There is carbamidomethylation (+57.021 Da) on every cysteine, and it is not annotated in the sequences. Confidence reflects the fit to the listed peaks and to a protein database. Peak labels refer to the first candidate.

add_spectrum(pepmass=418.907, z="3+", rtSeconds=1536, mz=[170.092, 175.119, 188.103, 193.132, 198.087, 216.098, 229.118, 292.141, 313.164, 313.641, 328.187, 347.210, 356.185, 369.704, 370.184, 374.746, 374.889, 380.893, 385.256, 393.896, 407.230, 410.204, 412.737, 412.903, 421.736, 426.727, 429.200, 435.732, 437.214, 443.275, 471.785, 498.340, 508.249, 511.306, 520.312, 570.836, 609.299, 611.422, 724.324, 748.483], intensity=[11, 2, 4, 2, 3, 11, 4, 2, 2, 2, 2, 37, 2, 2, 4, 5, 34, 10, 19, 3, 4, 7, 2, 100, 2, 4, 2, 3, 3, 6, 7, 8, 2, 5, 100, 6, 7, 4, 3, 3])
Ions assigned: 175.119 y1, 188.103 a3, 193.132 y3 2+, 198.087 b3-H2O, 216.098 b3, 292.141 PGH internal, 313.641 b7-H2O 2+, 347.210 y9 3+, 370.184 b8-H2O 2+, 374.746 y6 2+, 380.893 y10 3+, 385.256 y3, 412.903 precursor-H2O 3+, 426.727 b9-H2O 2+, 429.200 PGHH internal, 435.732 b9 2+, 443.275 y7 2+, 471.785 y8 2+, 498.340 y4, 520.312 y9 2+, 570.836 y10 2+, 611.422 y5, 748.483 y6
Top candidate: GGTPGHHLLPLR
Confidence: 0.99
Competing matches: -
Modified residues: none; Elemental formula: C56H91N19O14; Theoretical neutral mass: 1253.6993 Da; Intensity explained: 78%; Observed mass: 1253.699 Da; Order taken from the database: P10-L11

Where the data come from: Experimental condition: run type: standard. Fragment ions were generated by HCD. The peptides are synthetic standards.